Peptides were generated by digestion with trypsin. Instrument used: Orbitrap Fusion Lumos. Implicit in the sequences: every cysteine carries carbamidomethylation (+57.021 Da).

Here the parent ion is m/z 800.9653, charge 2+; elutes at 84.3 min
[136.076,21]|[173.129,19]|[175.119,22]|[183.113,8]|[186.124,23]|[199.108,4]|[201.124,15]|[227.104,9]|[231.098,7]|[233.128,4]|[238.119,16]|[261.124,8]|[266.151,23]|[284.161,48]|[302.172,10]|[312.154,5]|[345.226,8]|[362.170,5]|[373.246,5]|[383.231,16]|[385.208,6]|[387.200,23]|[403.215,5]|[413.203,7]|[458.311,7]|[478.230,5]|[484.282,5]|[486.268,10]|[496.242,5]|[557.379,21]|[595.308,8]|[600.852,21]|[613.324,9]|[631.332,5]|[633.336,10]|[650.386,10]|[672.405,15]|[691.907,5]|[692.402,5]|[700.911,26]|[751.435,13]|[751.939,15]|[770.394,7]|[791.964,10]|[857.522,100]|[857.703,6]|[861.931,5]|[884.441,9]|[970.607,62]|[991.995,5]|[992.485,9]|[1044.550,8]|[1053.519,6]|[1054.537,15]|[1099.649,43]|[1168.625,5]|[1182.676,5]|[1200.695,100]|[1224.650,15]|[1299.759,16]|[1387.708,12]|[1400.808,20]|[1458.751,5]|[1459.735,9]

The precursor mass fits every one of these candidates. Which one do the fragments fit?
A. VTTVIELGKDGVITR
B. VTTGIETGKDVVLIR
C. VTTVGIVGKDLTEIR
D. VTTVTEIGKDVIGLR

D, namely VTTVTEIGKDVIGLR.

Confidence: 99%
Peak identities: 1200.695 y11, 857.522 y8, 970.607 y9, 284.161 b3-H2O, 1099.649 y10, 700.911 y13^2, 186.124 int(GK), 175.119 y1, 600.852 y11^2, 557.379 y5, 1400.808 y13, 173.129 a2, 1299.759 y12, 383.231 b4-H2O, 672.405 y6, 201.124 b2, 751.939 y14^2+i, 751.435 y14^2, 302.172 b3, 650.386 y12^2, 791.964 parent-H2O^2, 613.324 b6-H2O, 183.113 b2-H2O, 1044.550 b10, 345.226 y3, 231.098 int(TE), 458.311 y4, 385.208 int(DVIG), 692.402 y13-NH3^2, 631.332 b6, 691.907 y13-H2O^2, 484.282 b5-H2O